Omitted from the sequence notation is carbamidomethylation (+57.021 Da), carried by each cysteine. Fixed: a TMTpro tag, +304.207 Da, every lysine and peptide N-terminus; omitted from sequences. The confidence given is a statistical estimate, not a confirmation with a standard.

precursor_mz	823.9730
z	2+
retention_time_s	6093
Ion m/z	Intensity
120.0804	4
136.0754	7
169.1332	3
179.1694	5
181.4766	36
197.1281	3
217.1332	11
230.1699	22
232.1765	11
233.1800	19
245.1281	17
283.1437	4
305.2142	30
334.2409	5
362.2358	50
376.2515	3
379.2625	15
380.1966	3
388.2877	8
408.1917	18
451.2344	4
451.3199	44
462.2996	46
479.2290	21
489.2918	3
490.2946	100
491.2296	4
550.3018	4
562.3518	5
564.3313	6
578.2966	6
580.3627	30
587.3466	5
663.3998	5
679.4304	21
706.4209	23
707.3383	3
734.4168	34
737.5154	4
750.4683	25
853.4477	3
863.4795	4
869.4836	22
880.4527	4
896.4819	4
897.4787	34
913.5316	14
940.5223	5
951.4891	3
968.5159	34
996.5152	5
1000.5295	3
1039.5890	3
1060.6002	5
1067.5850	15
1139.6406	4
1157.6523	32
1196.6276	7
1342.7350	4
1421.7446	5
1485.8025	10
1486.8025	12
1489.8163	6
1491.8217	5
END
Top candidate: GQPFYAVEK
How sure: confident
Formula: C65[13C]14H121N13[15N]4O20
Monoisotopic mass: 1645.9325 Da
Explained intensity: 75%
Precursor neutral mass: 1645.931 Da
Order not fixed by the main ion series: none
Peak assignments:
m/z 120.0804: imm. F
m/z 136.0754: imm. Y
m/z 217.1332: internal PF-CO
m/z 245.1281: internal PF
m/z 305.2142: whole tag
m/z 334.2409: a1
m/z 362.2358: b1
m/z 408.1917: internal PFY
m/z 451.3199: y1
m/z 462.2996: a2
m/z 479.2290: internal PFYA
m/z 490.2946: b2
m/z 562.3518: y2-H2O
m/z 578.2966: internal PFYAV
m/z 580.3627: y2
m/z 587.3466: b3
m/z 679.4304: y3
m/z 706.4209: a4
m/z 707.3383: internal PFYAVE
m/z 734.4168: b4
m/z 750.4683: y4
m/z 869.4836: a5
m/z 880.4527: b5-NH3
m/z 897.4787: b5
m/z 913.5316: y5
m/z 940.5223: a6
m/z 951.4891: b6-NH3
m/z 968.5159: b6
m/z 1039.5890: a7
m/z 1060.6002: y6
m/z 1067.5850: b7
m/z 1139.6406: y7-H2O
m/z 1157.6523: y7
m/z 1196.6276: b8

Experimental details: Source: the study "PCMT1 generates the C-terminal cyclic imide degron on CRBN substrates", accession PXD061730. Species in the dataset: Homo sapiens and Mus musculus. The sample: run type: fraction series; material: hippocampus; tmt channels: wild type and Crbn knockout mice (4 each); fraction: 14. Enzyme: trypsin. Spectra were acquired by HCD fragmentation; the instrument was Orbitrap Eclipse.